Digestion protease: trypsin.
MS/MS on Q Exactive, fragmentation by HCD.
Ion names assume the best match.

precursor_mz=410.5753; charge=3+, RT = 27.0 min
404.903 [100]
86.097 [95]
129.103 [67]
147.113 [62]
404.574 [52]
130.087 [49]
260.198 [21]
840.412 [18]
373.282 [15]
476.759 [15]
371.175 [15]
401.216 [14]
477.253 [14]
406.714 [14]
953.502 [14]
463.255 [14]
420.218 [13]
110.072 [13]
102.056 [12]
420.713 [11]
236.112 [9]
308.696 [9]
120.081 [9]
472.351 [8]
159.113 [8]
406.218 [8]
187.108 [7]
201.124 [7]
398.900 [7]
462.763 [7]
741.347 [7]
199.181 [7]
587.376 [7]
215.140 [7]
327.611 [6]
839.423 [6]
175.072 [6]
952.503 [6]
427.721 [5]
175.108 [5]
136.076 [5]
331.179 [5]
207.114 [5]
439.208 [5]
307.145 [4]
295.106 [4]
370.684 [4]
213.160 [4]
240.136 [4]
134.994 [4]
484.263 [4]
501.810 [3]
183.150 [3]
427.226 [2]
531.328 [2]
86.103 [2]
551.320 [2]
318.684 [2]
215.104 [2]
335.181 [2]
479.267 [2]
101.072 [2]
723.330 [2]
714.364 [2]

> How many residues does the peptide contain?
Residues: 10.

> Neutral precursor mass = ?
Result 1228.704 Da; calc: (m/z − 1.00728) × 3.

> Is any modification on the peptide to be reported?
Negative.

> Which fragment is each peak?
y1 147.11
y2 260.20
y3 373.28
y4 472.35
y5 587.38
y1-H2O 129.10
y1-NH3 130.09
b2-NH3 240.14
b6-NH3 741.35
b6-H2O++ 370.68
b6-NH3++ 371.18
b7-H2O 839.42
b7-NH3 840.41
b7-H2O++ 420.22
b7-NH3++ 420.71
b8-H2O 952.50
b8-NH3 953.50
b8-H2O++ 476.76
b8-NH3++ 477.25
a1 101.07
parent-H2O+++ 404.57
parent-NH3+++ 404.90
internal-DV-CO 187.11
internal-VI 213.16
internal-DV 215.10
imm. L/I 86.10
imm. E 102.06

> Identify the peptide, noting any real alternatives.
QKKEEDVIIK (0.99)

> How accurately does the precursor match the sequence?
Expected m/z 410.5748; deviation +1.1 ppm.

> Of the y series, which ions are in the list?
y1, y2, y3, y4 and y5.

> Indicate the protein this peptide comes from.
Solute carrier family 22 (organic cation transporter), member 26 (Slc22a26, Q91WJ2), residues 539 to 548.